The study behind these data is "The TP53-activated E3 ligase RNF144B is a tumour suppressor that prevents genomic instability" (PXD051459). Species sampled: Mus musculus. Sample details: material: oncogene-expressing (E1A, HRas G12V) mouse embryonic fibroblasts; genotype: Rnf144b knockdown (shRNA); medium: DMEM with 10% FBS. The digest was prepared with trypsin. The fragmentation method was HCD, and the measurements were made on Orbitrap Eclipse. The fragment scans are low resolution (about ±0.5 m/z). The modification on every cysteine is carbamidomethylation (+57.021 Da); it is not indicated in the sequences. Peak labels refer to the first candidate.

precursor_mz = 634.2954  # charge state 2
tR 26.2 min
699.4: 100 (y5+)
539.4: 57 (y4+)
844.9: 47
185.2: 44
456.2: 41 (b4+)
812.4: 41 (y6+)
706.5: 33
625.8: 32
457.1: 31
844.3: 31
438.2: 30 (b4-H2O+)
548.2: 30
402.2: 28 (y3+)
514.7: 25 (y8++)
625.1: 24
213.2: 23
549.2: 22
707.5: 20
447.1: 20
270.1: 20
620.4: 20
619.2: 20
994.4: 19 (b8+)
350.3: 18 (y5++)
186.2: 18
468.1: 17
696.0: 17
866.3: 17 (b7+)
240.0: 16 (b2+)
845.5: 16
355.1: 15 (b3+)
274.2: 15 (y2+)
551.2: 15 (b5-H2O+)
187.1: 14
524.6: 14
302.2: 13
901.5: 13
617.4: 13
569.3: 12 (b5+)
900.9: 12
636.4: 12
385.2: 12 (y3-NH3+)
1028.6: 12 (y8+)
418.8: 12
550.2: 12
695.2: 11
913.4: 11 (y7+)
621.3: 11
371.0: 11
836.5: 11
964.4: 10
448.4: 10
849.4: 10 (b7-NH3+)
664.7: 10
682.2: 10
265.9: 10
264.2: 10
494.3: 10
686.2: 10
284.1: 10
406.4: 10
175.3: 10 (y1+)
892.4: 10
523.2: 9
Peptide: [Gln->pyro-Glu]-QQDTLCHQVR
Estimated probability: 99%
Precursor error: -1.0 ppm
Explained intensity: 40%
Backbone bonds with an ion: 8 of 9
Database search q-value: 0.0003
Taxon: Mus musculus